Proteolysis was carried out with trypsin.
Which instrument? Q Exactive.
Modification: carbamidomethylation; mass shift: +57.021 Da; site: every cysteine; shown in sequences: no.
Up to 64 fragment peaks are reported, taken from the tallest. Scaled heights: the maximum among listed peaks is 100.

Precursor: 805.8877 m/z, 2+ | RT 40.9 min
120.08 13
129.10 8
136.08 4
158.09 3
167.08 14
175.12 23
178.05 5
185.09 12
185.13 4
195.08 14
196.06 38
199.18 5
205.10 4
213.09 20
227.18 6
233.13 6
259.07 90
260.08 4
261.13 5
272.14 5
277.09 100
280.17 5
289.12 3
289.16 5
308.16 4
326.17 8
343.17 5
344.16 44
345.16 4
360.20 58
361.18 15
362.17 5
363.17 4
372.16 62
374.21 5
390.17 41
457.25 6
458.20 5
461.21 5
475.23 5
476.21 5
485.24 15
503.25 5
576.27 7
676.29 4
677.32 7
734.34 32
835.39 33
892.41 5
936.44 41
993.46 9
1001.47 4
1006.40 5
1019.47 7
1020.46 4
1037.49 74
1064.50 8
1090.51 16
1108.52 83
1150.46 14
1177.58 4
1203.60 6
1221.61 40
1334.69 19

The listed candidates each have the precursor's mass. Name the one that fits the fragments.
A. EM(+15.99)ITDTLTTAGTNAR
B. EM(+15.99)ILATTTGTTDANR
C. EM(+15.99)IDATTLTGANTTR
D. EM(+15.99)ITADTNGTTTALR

B; EM(+15.99)ILATTTGTTDANR. Matched fragment ions of the b and y series: 6 for A, 16 for B, 5 for C and 6 for D.

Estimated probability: 99%
Fragment matches: [(158.09, "y1-NH3"), (175.12, "y1"), (185.13, "LA internal"), (199.18, "IL-CO internal"), (213.09, "b2-CH4SO"), (227.18, "IL internal"), (233.13, "M(+15.99)I-CO internal"), (259.07, "b2-H2O"), (261.13, "M(+15.99)I internal"), (272.14, "y2-NH3"), (277.09, "b2"), (289.16, "y2"), (343.17, "y3-NH3"), (360.20, "y3"), (362.17, "a3"), (372.16, "b3-H2O"), (374.21, "M(+15.99)IL internal"), (390.17, "b3"), (458.20, "y4-NH3"), (475.23, "y4"), (485.24, "b4-H2O"), (503.25, "b4"), (576.27, "y5"), (677.32, "y6"), (734.34, "y7"), (835.39, "y8"), (936.44, "y9"), (1019.47, "y10-H2O"), (1020.46, "y10-NH3"), (1037.49, "y10"), (1090.51, "y11-H2O"), (1108.52, "y11"), (1203.60, "y12-H2O"), (1221.61, "y12"), (1334.69, "y13")]